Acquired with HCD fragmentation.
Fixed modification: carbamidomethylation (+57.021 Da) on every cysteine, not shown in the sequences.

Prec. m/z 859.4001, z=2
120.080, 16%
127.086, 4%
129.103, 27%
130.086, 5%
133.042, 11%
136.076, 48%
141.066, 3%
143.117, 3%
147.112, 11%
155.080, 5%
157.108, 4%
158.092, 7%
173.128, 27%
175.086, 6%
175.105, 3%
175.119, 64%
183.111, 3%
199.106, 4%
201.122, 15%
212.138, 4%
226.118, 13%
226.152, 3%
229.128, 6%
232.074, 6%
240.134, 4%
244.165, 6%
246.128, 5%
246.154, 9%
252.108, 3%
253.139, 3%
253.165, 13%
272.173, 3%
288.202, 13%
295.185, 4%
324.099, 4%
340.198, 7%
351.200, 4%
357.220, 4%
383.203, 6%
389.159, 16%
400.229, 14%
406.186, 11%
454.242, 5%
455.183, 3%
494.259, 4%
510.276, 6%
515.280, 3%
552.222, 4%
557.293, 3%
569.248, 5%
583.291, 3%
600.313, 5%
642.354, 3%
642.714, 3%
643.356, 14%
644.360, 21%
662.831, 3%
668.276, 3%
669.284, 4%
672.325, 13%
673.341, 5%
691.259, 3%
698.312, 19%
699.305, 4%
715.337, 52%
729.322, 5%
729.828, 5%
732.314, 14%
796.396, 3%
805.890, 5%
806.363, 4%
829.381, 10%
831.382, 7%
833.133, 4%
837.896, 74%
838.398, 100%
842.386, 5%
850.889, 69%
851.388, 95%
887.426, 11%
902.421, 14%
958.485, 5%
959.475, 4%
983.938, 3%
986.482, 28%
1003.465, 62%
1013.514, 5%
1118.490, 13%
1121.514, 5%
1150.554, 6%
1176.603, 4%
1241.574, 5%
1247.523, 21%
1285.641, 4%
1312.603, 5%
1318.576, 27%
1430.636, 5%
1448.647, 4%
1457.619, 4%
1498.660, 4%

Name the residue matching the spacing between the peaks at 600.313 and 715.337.
Difference 115.024, in line with aspartate (D) (residue mass 115.027).

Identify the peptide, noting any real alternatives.
1) (carb)-SLRAEDTAVYYCAR [99%]

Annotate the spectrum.
ion	m/z
parent-NH3++ 13C	851.388
parent-NH3++	850.889
y1	175.119
y8	1003.465
b6	715.337
imm Y	136.076
b9	986.482
y11	1318.576
y10	1247.523
b6-NH3	698.312
y3-NH3	389.159
y7	902.421
b3	400.229
y5	732.314
y9	1118.490
b2-H2O	226.118
b8	887.426
imm C(cam)	133.042
y3	406.186
y2	246.154
y6	831.382
y1-NH3	158.092
b3-NH3	383.203
internal-CA	232.074
y2-NH3	229.128
y4	569.248
b4-NH3	454.242
b5	600.313
y12-NH3++ 13C	729.828
y12-NH3++	729.322
b11	1312.603
y4-NH3	552.222
internal-YC	324.099
y1-H2O	157.108
b5-NH3	583.291

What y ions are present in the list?
y1, y2, y3, y4, y5, y6, y7, y8, y9, y10 and y11.